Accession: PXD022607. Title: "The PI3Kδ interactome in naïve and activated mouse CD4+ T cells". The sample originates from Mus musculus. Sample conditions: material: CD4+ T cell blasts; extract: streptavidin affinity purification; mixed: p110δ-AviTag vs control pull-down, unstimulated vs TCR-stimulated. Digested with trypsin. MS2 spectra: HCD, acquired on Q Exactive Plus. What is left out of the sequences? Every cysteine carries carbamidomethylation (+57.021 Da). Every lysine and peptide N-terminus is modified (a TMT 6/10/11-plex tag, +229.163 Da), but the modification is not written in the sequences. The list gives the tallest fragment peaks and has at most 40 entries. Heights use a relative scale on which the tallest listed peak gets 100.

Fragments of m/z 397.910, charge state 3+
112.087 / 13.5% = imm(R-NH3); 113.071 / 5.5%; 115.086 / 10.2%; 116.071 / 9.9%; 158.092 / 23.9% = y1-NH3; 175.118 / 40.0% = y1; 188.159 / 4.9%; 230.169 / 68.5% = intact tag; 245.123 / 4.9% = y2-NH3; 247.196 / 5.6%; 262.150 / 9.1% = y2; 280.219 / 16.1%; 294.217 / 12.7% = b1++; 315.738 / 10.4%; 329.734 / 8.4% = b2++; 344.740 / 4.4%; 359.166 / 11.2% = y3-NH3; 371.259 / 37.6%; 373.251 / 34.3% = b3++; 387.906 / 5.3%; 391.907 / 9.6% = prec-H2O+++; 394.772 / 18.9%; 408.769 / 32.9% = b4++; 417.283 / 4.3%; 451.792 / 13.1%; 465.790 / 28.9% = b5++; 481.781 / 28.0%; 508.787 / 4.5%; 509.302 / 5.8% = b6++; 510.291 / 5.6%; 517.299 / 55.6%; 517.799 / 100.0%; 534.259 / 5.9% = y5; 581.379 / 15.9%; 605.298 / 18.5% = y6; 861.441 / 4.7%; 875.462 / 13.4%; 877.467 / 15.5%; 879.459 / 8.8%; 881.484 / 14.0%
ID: KASANSR (confidence 99%)
Modifications: only the fixed ones; Share of listed intensity explained: 44%; Bonds covered: 6 of 6; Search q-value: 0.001; From protein: SWI/SNF complex subunit SMARCC1 (Smarcc1, P97496); Protein positions: 316-322; Taxon: Mus musculus; Observed mass: 1190.708 Da